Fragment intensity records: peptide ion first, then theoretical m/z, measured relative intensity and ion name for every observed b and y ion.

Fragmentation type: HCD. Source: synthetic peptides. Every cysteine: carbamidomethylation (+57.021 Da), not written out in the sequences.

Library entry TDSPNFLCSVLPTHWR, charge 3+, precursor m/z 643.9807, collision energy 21
Masse 175.119 Int. 2 (y1)
Masse 217.082 Int. 64 (b2)
Masse 304.114 Int. 28 (b3)
Masse 348.682 Int. 16 (y5^2)
Masse 361.198 Int. 3 (y2)
Masse 405.224 Int. 8 (y6^2)
Masse 454.759 Int. 1 (y7^2)
Masse 498.275 Int. 3 (y8^2)
Masse 578.290 Int. 10 (y9^2)
Masse 599.305 Int. 3 (y4)
Masse 634.832 Int. 26 (y10^2)
Masse 662.278 Int. 3 (b6)
Masse 696.358 Int. 44 (y5)
Masse 708.366 Int. 13 (y11^2)
Masse 765.388 Int. 13 (y12^2)
Masse 775.362 Int. 2 (b7)
Masse 809.442 Int. 9 (y6)
Masse 813.914 Int. 89 (y13^2)
Masse 857.430 Int. 100 (y14^2)
Masse 908.510 Int. 2 (y7)
Masse 914.944 Int. 13 (y15^2)
Masse 995.542 Int. 3 (y8)
Masse 1022.425 Int. 1 (b9)
Masse 1121.493 Int. 3 (b10)
Masse 1155.573 Int. 2 (y9)
Masse 1234.577 Int. 1 (b11)
Masse 1268.657 Int. 1 (y10)

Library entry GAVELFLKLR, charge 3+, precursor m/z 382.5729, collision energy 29
Masse 129.066 Int. 30 (b2)
Masse 175.119 Int. 19 (y1)
Masse 208.653 Int. 1 (y3^2)
Masse 228.134 Int. 3 (b3)
Masse 265.195 Int. 5 (y4^2)
Masse 288.203 Int. 19 (y2)
Masse 338.729 Int. 37 (y5^2)
Masse 395.271 Int. 37 (y6^2)
Masse 416.298 Int. 53 (y3)
Masse 459.792 Int. 35 (y7^2)
Masse 509.326 Int. 18 (y8^2)
Masse 529.382 Int. 75 (y4)
Masse 676.450 Int. 100 (y5)
Masse 789.535 Int. 64 (y6)
Masse 918.577 Int. 21 (y7)

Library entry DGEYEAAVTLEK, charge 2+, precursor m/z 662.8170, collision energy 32
Masse 147.113 Int. 14 (y1)
Masse 173.056 Int. 52 (b2)
Masse 276.155 Int. 22 (y2)
Masse 302.098 Int. 100 (b3)
Masse 389.239 Int. 27 (y3)
Masse 465.162 Int. 11 (b4)
Masse 490.287 Int. 65 (y4)
Masse 512.271 Int. 2 (y9^2)
Masse 589.356 Int. 33 (y5)
Masse 594.204 Int. 4 (b5)
Masse 660.393 Int. 49 (y6)
Masse 665.241 Int. 3 (b6)
Masse 731.430 Int. 98 (y7)
Masse 736.278 Int. 3 (b7)
Masse 835.347 Int. 1 (b8)
Masse 860.472 Int. 79 (y8)
Masse 1023.536 Int. 62 (y9)
Masse 1152.578 Int. 2 (y10)

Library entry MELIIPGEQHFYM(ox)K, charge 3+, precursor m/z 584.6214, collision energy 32
Masse 147.113 Int. 3 (y1)
Masse 261.090 Int. 56 (b2)
Masse 294.148 Int. 5 (y2)
Masse 371.173 Int. 1 (y5^2)
Masse 374.174 Int. 25 (b3)
Masse 435.202 Int. 1 (y6^2)
Masse 457.212 Int. 5 (y3)
Masse 487.258 Int. 4 (b4)
Masse 499.724 Int. 1 (y7^2)
Masse 528.234 Int. 5 (y8^2)
Masse 576.761 Int. 100 (y9^2)
Masse 600.343 Int. 1 (b5)
Masse 604.280 Int. 5 (y4)
Masse 633.303 Int. 16 (y10^2)
Masse 689.845 Int. 1 (y11^2)
Masse 741.339 Int. 4 (y5)
Masse 746.387 Int. 1 (y12^2)
Masse 869.397 Int. 2 (y6)
Masse 998.440 Int. 1 (y7)
Masse 1055.462 Int. 4 (y8)
Masse 1152.514 Int. 26 (y9)
Masse 1265.598 Int. 2 (y10)

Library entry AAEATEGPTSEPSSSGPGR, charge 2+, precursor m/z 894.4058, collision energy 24
Masse 143.081 Int. 6 (b2)
Masse 175.119 Int. 2 (y1)
Masse 232.140 Int. 1 (y2)
Masse 272.124 Int. 16 (b3)
Masse 329.193 Int. 8 (y3)
Masse 343.161 Int. 17 (b4)
Masse 386.215 Int. 14 (y4)
Masse 444.209 Int. 18 (b5)
Masse 473.247 Int. 9 (y5)
Masse 560.279 Int. 6 (y6)
Masse 573.251 Int. 26 (b6)
Masse 579.773 Int. 5 (y12^2)
Masse 608.284 Int. 9 (y13^2)
Masse 630.273 Int. 27 (b7)
Masse 647.311 Int. 3 (y7)
Masse 672.805 Int. 5 (y14^2)
Masse 723.329 Int. 20 (y15^2)
Masse 727.326 Int. 1 (b8)
Masse 744.363 Int. 100 (y8)
Masse 758.847 Int. 16 (y16^2)
Masse 823.369 Int. 11 (y17^2)
Masse 828.373 Int. 6 (b9)
Masse 858.887 Int. 1 (y18^2)
Masse 873.406 Int. 24 (y9)
Masse 915.405 Int. 6 (b10)
Masse 960.438 Int. 18 (y10)
Masse 1044.448 Int. 22 (b11)
Masse 1061.486 Int. 4 (y11)
Masse 1141.501 Int. 1 (b12)
Masse 1158.539 Int. 66 (y12)
Masse 1215.560 Int. 98 (y13)
Masse 1228.533 Int. 1 (b13)
Masse 1315.565 Int. 1 (b14)
Masse 1344.603 Int. 29 (y14)
Masse 1402.597 Int. 3 (b15)
Masse 1445.650 Int. 16 (y15)
Masse 1459.618 Int. 2 (b16)
Masse 1516.687 Int. 3 (y16)
Masse 1556.671 Int. 1 (b17)
Masse 1613.693 Int. 1 (b18)

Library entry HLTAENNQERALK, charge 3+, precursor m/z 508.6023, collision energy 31
Masse 147.113 Int. 28 (y1)
Masse 244.171 Int. 6 (y4^2)
Masse 251.150 Int. 80 (b2)
Masse 260.197 Int. 5 (y2)
Masse 276.642 Int. 2 (b5^2)
Masse 308.692 Int. 1 (y5^2)
Masse 331.234 Int. 3 (y3)
Masse 333.664 Int. 1 (b6^2)
Masse 352.198 Int. 7 (b3)
Masse 372.722 Int. 3 (y6^2)
Masse 390.685 Int. 4 (b7^2)
Masse 423.235 Int. 14 (b4)
Masse 429.743 Int. 6 (y7^2)
Masse 454.715 Int. 1 (b8^2)
Masse 486.765 Int. 13 (y8^2)
Masse 487.335 Int. 7 (y4)
Masse 551.286 Int. 9 (y9^2)
Masse 552.278 Int. 19 (b5)
Masse 586.805 Int. 17 (y10^2)
Masse 597.286 Int. 10 (b10^2)
Masse 616.378 Int. 18 (y5)
Masse 632.805 Int. 32 (b11^2)
Masse 637.328 Int. 100 (y11^2)
Masse 666.321 Int. 15 (b6)
Masse 689.347 Int. 26 (b12^2)
Masse 693.870 Int. 47 (y12^2)
Masse 744.436 Int. 11 (y6)
Masse 780.363 Int. 3 (b7)
Masse 858.479 Int. 7 (y7)
Masse 972.522 Int. 5 (y8)
Masse 1037.465 Int. 1 (b9)
Masse 1101.565 Int. 3 (y9)
Masse 1172.602 Int. 2 (y10)

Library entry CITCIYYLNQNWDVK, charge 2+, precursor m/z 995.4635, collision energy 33
Masse 147.113 Int. 16 (y1)
Masse 246.181 Int. 27 (y2)
Masse 274.122 Int. 100 (b2)
Masse 361.208 Int. 25 (y3)
Masse 375.170 Int. 97 (b3)
Masse 535.200 Int. 33 (b4)
Masse 547.287 Int. 28 (y4)
Masse 648.284 Int. 15 (b5)
Masse 661.330 Int. 35 (y5)
Masse 789.389 Int. 18 (y6)
Masse 811.348 Int. 8 (b6)
Masse 903.432 Int. 57 (y7)
Masse 974.411 Int. 3 (b7)
Masse 1016.516 Int. 54 (y8)
Masse 1179.579 Int. 72 (y9)
Masse 1342.643 Int. 89 (y10)
Masse 1455.727 Int. 18 (y11)
Masse 1615.757 Int. 17 (y12)
Masse 1716.805 Int. 18 (y13)

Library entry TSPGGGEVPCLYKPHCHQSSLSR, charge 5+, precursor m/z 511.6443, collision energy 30
Masse 175.119 Int. 5 (y1)
Masse 189.087 Int. 14 (b2)
Masse 262.151 Int. 4 (y2)
Masse 286.140 Int. 1 (b3)
Masse 343.161 Int. 1 (b4)
Masse 371.174 Int. 7 (y9^3)
Masse 375.235 Int. 2 (y3)
Masse 400.183 Int. 4 (b5)
Masse 407.712 Int. 6 (y7^2)
Masse 446.223 Int. 2 (y11^3)
Masse 457.204 Int. 1 (b6)
Masse 462.267 Int. 6 (y4)
Masse 487.727 Int. 6 (y8^2)
Masse 500.577 Int. 1 (y12^3)
Masse 538.272 Int. 10 (y13^3)
Masse 549.299 Int. 18 (y5)
Masse 556.257 Int. 8 (y9^2)
Masse 586.247 Int. 16 (b7)
Masse 591.615 Int. 25 (y14^3)
Masse 604.783 Int. 37 (y10^2)
Masse 623.966 Int. 100 (y15^3)
Masse 668.831 Int. 14 (y11^2)
Masse 677.358 Int. 11 (y6)
Masse 750.362 Int. 17 (y12^2)
Masse 757.025 Int. 4 (y20^3)
Masse 806.904 Int. 23 (y13^2)
Masse 814.417 Int. 9 (y7)
Masse 886.920 Int. 16 (y14^2)
Masse 935.446 Int. 16 (y15^2)
Masse 974.447 Int. 5 (y8)
Masse 1208.559 Int. 9 (y10)

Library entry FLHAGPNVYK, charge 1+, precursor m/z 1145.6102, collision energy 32
Masse 310.176 Int. 4 (y2)
Masse 398.219 Int. 19 (b3)
Masse 469.256 Int. 20 (b4)
Masse 526.277 Int. 18 (b5)
Masse 620.340 Int. 40 (y5)
Masse 677.362 Int. 100 (y6)
Masse 737.373 Int. 20 (b7)
Masse 748.399 Int. 68 (y7)
Masse 836.441 Int. 82 (b8)
Masse 885.458 Int. 65 (y8)
Masse 998.542 Int. 7 (y9)
Masse 999.505 Int. 55 (b9)

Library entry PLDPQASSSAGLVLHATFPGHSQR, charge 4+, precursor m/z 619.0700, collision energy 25
Masse 175.119 Int. 3 (y1)
Masse 211.144 Int. 21 (b2)
Masse 264.138 Int. 6 (y4^2)
Masse 326.171 Int. 55 (b3)
Masse 341.175 Int. 19 (y6^2)
Masse 379.856 Int. 8 (y10^3)
Masse 390.210 Int. 8 (y3)
Masse 414.709 Int. 4 (y7^2)
Masse 417.551 Int. 6 (y11^3)
Masse 423.224 Int. 2 (b4)
Masse 450.574 Int. 5 (y12^3)
Masse 465.233 Int. 2 (y8^2)
Masse 500.752 Int. 9 (y9^2)
Masse 507.276 Int. 7 (y14^3)
Masse 527.268 Int. 5 (y4)
Masse 530.955 Int. 8 (y15^3)
Masse 551.282 Int. 12 (b5)
Masse 559.966 Int. 9 (y16^3)
Masse 569.281 Int. 27 (y10^2)
Masse 584.290 Int. 5 (y5)
Masse 588.976 Int. 11 (y17^3)
Masse 617.987 Int. 16 (y18^3)
Masse 622.320 Int. 18 (b6)
Masse 625.823 Int. 26 (y11^2)
Masse 641.666 Int. 9 (y19^3)
Masse 675.357 Int. 18 (y12^2)
Masse 681.343 Int. 17 (y6)
Masse 684.352 Int. 3 (y20^3)
Masse 695.357 Int. 3 (b21^3)
Masse 709.352 Int. 7 (b7)
Masse 716.703 Int. 100 (y21^3)
Masse 724.367 Int. 2 (b22^3)
Masse 731.899 Int. 6 (y13^2)
Masse 737.388 Int. 7 (b15^2)
Masse 755.045 Int. 30 (y22^3)
Masse 760.410 Int. 44 (y14^2)
Masse 772.907 Int. 6 (b16^2)
Masse 795.929 Int. 15 (y15^2)
Masse 823.431 Int. 7 (b17^2)
Masse 828.411 Int. 5 (y7)
Masse 839.445 Int. 21 (y16^2)
Masse 882.961 Int. 18 (y17^2)
Masse 926.477 Int. 18 (y18^2)
Masse 929.459 Int. 4 (y8)
Masse 961.995 Int. 10 (y19^2)
Masse 1000.496 Int. 3 (y9)
Masse 1011.474 Int. 7 (b11)
Masse 1124.558 Int. 3 (b12)

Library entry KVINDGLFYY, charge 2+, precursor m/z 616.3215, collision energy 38
Masse 182.081 Int. 100 (y1)
Masse 228.171 Int. 4 (b2)
Masse 285.666 Int. 2 (b5^2)
Masse 314.177 Int. 2 (b6^2)
Masse 341.255 Int. 13 (b3)
Masse 345.145 Int. 69 (y2)
Masse 455.298 Int. 6 (b4)
Masse 492.213 Int. 1 (y3)
Masse 570.325 Int. 12 (b5)
Masse 627.346 Int. 27 (b6)
Masse 740.430 Int. 61 (b7)
Masse 887.499 Int. 35 (b8)
Masse 1050.562 Int. 3 (b9)

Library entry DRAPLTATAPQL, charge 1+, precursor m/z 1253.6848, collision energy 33
Masse 260.160 Int. 2 (y2)
Masse 272.135 Int. 10 (b2)
Masse 343.172 Int. 13 (b3)
Masse 357.213 Int. 35 (y3)
Masse 428.250 Int. 7 (y4)
Masse 553.309 Int. 2 (b5)
Masse 600.335 Int. 2 (y6)
Masse 654.357 Int. 3 (b6)
Masse 701.383 Int. 2 (y7)
Masse 725.394 Int. 3 (b7)
Masse 826.442 Int. 6 (b8)
Masse 897.479 Int. 13 (b9)
Masse 911.520 Int. 4 (y9)
Masse 982.557 Int. 2 (y10)
Masse 1122.590 Int. 8 (b11)
Masse 1138.658 Int. 100 (y11)